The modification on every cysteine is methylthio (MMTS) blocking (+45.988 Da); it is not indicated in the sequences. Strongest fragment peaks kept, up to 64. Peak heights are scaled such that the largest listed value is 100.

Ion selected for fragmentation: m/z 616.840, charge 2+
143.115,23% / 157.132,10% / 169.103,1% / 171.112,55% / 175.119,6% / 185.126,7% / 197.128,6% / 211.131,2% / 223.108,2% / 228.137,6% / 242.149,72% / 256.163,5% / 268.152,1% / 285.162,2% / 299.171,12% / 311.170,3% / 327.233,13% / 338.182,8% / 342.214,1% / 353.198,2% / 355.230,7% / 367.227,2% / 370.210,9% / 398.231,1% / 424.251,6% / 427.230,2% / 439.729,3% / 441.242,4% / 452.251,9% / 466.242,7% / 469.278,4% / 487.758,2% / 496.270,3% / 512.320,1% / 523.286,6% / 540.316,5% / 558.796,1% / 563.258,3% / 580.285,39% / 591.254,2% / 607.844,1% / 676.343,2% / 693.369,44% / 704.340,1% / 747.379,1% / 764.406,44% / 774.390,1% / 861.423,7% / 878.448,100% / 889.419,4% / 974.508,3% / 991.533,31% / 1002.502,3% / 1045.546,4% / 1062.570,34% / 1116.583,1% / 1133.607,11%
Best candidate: VAALNAINQYR, near certain, 99%
Calculated monoisotopic mass: 1231.6673 Da | Share of listed intensity explained: 84% | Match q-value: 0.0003 | From protein: Venom allergen/ancylostoma secreted protein-like 1 isoform 3 (G4XWW5) | Protein's organism: Heligmosomoides polygyrus | Residues the ladder does not order: none
Ions assigned: b2 at 171.112, y1 at 175.119, int(LN) at 228.137, b3 at 242.149, int(AAL) at 256.163, int(ALN) at 299.171, y2 at 338.182, int(AALN) at 370.210, int(AINQ) at 427.230, y7^2+ at 439.729, b5-NH3 at 452.251, y3 at 466.242, b5 at 469.278, y8-NH3^2+ at 487.758, y8^2+ at 496.270, a6 at 512.320, b6-NH3 at 523.286, b6 at 540.316, y10-NH3^2+ at 558.796, y4-NH3 at 563.258, y4 at 580.285, y5-NH3 at 676.343, y5 at 693.369, y6-NH3 at 747.379, y6 at 764.406, y7-NH3 at 861.423, y7 at 878.448, y8-NH3 at 974.508, y8 at 991.533, y9-NH3 at 1045.546, y9 at 1062.570, y10-NH3 at 1116.583, y10 at 1133.607

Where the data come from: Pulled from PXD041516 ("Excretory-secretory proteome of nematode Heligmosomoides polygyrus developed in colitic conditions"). The material is from Heligmosomoides polygyrus bakeri. The sample was digested using trypsin. MS used: LTQ Orbitrap Elite.